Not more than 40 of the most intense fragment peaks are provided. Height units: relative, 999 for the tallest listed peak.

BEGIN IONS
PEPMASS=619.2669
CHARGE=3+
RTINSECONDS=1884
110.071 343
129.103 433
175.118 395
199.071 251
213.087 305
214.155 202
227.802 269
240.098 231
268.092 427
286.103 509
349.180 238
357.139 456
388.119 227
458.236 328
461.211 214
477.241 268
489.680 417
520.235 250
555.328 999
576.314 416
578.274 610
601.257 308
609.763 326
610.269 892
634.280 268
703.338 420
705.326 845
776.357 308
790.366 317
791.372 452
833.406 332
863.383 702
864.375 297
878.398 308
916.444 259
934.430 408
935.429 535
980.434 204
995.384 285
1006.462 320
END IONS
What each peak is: y8 980.434, y1-H2O 129.103, imm. H 110.071
Possible sequences:
1) VQETDDTSHQEAAC(+57.02)HK | 0.60
Measured neutral mass: 1854.779 Da

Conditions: The sample material stems from Mus musculus. Cleaved with trypsin. Recorded with HCD fragmentation (instrument: Orbitrap Exploris 480).